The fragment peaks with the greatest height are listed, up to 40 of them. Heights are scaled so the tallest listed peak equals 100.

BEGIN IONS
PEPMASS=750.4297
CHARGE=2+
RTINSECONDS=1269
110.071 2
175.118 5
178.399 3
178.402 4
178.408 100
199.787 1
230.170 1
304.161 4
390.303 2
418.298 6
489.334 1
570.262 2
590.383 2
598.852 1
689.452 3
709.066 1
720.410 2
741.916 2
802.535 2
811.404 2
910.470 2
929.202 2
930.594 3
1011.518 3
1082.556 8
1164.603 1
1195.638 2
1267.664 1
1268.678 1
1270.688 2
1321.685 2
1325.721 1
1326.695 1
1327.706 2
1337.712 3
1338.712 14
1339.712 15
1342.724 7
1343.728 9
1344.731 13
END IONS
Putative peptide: [TMTpro]-IATVLQHEER
Probability: 0.99
Monoisotopic mass: 1498.8428 Da; Matched intensity: 21%; Bonds covered: 8 of 9; Protein: GATOR1 complex protein NPRL3 (NPRL3, Q12980); Position in protein: 149-158; Taxon: Homo sapiens; Stretches of unproven order: H7-E8
Annotated peaks:
| m/z | ion |
|---|---|
| 110.071 | Imm-H |
| 175.118 | y1 |
| 304.161 | y2 |
| 390.303 | a1 |
| 418.298 | b1 |
| 489.334 | b2 |
| 570.262 | y4 |
| 590.383 | b3 |
| 598.852 | b8++ |
| 689.452 | b4 |
| 741.916 | parent-NH3++ |
| 802.535 | b5 |
| 811.404 | y6 |
| 910.470 | y7 |
| 930.594 | b6 |
| 1011.518 | y8 |
| 1082.556 | y9 |

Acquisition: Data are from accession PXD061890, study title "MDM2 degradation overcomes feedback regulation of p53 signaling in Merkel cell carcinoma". The sample under study is from Homo sapiens. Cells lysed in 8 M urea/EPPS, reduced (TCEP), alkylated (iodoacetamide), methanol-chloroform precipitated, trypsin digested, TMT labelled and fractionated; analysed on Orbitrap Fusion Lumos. The peptides come from proteins digested with trypsin. The spectra come from Orbitrap Fusion Lumos, and fragmentation was by HCD.